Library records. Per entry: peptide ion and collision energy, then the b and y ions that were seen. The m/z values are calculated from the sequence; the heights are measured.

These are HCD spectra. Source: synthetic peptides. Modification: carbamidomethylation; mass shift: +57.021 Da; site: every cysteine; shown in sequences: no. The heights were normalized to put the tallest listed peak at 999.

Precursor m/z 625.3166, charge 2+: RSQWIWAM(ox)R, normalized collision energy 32
175.1190 999 y1
372.1990 92 b3
393.1915 43 y3
429.2245 99 b6^2
558.2783 147 b4
579.2708 76 y4
671.3624 607 b5
692.3549 50 y5
857.4417 424 b6
928.4788 484 b7
1075.5142 108 b8
1093.5248 132 y8

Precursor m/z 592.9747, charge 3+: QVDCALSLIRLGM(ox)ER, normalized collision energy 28
175.1190 45 y1
228.1343 84 b2
304.1616 6 y2
343.1612 95 b3
389.2054 45 y6^2
445.7475 68 y7^2
502.2895 103 y8^2
508.2184 29 y4
545.8055 580 y9^2
602.3475 669 y10^2
621.3025 21 y5
637.8661 693 y11^2
717.8814 336 y12^2
775.3949 999 y13^2
824.9291 88 y14^2

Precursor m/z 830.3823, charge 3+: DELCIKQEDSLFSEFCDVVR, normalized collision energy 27
175.1190 141 y1
245.0768 202 b2
274.1874 90 y2
358.1609 108 b3
373.2558 65 y3
398.1945 40 y6^2
488.2827 157 y4
506.2318 53 y8^2
518.1915 94 b4
579.7661 160 y9^2
609.7690 254 b10^2
631.2756 98 b5
648.3134 403 y5
666.3110 94 b11^2
783.3613 102 b13^2
795.3818 716 y6
847.8825 44 b14^2
887.4291 67 b7
924.4244 433 y7
929.9356 70 y15^2
1011.4564 999 y8
1016.4717 77 b8
1066.4930 65 y17^2
1123.0350 119 y18^2
1131.4987 63 b9
1158.5248 544 y9
1218.5306 202 b10
1331.6147 253 b11
1478.6832 40 b12

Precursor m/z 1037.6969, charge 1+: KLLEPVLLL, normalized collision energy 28
484.3130 391 b4
554.3912 547 y5
680.4341 428 b6
683.4338 205 y6
793.5182 893 b7
906.6023 999 b8

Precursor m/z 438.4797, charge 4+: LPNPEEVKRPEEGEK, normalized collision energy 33
147.1128 554 y1
211.1441 96 b2
325.1870 58 b3
333.1768 172 y3
357.8646 65 y9^3
422.7116 74 y7^2
462.2195 114 y4
476.2439 572 y12^3
486.7591 203 y8^2
514.2582 59 y13^3
536.2933 173 y9^2
546.6092 81 y14^3
600.8146 276 y10^2
665.3359 290 y11^2
688.3148 125 y6
713.8622 999 y12^2
770.8837 125 y13^2
779.3934 81 b7
844.4159 50 y7

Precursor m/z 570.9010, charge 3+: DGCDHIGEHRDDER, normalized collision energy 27
173.0557 21 b2
175.1190 84 y1
304.1616 750 y2
333.0863 49 b3
345.6619 11 y5^2
414.1914 486 y6^2
419.1885 33 y3
448.1133 47 b4
478.7127 27 y7^2
507.2234 326 y8^2
534.2155 21 y4
563.7654 227 y9^2
585.1722 116 b5
589.2438 24 b10^2
632.2949 283 y10^2
646.7573 143 b11^2
689.8083 263 y11^2
690.3165 138 y5
698.2562 102 b6
704.2708 999 b12^2
755.2777 22 b7
768.7921 60 b13^2
769.8237 70 y12^2
884.3203 174 b8